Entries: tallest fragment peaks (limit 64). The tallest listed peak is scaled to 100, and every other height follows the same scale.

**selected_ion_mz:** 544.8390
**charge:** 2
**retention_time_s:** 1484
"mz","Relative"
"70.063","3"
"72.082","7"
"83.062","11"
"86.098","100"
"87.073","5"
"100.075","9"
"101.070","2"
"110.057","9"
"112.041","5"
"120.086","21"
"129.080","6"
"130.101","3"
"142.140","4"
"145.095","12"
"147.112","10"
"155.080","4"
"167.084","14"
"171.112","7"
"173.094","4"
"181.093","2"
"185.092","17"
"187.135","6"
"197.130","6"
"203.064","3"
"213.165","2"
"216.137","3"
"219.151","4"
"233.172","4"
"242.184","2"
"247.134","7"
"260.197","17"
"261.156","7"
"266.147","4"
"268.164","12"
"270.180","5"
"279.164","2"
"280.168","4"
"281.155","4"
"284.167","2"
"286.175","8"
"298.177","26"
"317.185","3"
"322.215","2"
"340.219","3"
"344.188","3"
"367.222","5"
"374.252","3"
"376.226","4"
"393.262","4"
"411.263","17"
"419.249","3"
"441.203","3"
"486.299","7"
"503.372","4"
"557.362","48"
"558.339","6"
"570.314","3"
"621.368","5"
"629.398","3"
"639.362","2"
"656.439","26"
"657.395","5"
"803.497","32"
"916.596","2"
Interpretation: ATIFVPSILK, 99%
Modified residues: none; Error: -0.6 ppm; Bonds covered: 6 of 9; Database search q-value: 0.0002; Protein: LOW QUALITY PROTEIN: chromatin modification-related protein eaf-1 (LOC102655712, A0A7M7MPQ5); Protein's organism: Apis mellifera; Neutral mass: 1087.663 Da; Peptide ends: one end was not made by the enzyme; Residues whose order the peaks leave open: A1-T2, P6-I8
Marked peaks: immonium L/I = 86.098; y5 = 557.362; y7 = 803.497; y6 = 656.439; int. PSI = 298.177; y2 = 260.197; int. PSIL = 411.263; int. PS = 185.092; int. PS-18 = 167.084; a2 = 145.095; b3-18 = 268.164; y1 = 147.112; b3 = 286.175; immonium V = 72.082; int. IF = 261.156; int. VP = 197.130; y5-18^2 = 270.180; b2 = 173.094; b2-18 = 155.080; int. PSI-18 = 280.168; y7-18^2 = 393.262; immonium P = 70.063; y2-18 = 242.184; y8 = 916.596

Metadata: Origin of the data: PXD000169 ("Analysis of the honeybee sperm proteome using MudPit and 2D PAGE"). In terms of species, the sample is from Apis mellifera. The study catalogues the proteins of honeybee sperm. Sperm was separated from seminal fluid of pooled ejaculates from sexually mature males and analysed by 2D PAGE with LC-MS of spots and by gel-free MudPIT. Sample conditions: material: sperm; time: adult male, 2-3 weeks after emergence; method: MudPIT, strong cation exchange then C18, Agilent QTOF. The digesting enzyme was trypsin.